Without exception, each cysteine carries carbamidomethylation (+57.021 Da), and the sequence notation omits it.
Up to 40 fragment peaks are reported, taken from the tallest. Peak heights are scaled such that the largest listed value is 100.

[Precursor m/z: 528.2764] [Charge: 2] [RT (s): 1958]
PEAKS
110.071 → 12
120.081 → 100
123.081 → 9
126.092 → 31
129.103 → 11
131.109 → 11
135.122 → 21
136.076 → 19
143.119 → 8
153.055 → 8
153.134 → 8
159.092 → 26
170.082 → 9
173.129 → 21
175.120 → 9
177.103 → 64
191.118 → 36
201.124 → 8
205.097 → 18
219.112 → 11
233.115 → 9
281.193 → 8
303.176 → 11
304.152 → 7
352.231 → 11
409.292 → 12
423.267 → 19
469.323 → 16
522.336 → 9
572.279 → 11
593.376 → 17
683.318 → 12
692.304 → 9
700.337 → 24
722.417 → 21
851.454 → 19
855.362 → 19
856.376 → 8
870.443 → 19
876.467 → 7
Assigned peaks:
* 153.134 = y1
* 281.193 = y3
* 352.231 = y4
* 423.267 = y5
* 522.336 = y6
* 593.376 = y7
* 722.417 = y8
* 851.454 = y9
* 205.097 = b2
* 135.122 = y1-18
* 177.103 = a2
* 120.081 = imm(F)
Top candidate: GFEEAVAAGAK(+6.02) (prob. 0.99)
Chemical formula: C40[13C]6H72N12O16; Calculated monoisotopic mass: 1054.5391 Da; Error: -0.8 ppm; Share of listed intensity explained: 45%; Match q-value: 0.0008; From protein: Hydroxymethylglutaryl-CoA lyase, mitochondrial (Hmgcl, P38060); Organism: Mus musculus; Precursor neutral mass: 1054.538 Da

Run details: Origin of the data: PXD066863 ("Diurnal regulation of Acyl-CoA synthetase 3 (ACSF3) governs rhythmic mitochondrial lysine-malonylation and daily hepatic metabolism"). Sample organism: Mus musculus. Experimental condition: material: liver; genotype: Acsf3 knockdown (sh-Acsf3); time: 21 hour; extract: anti-malonyl-lysine antibody enrichment; spike-in: heavy SILAC liver reference mix. Proteins were digested with trypsin. Recorded with HCD fragmentation (instrument: Orbitrap Exploris 480).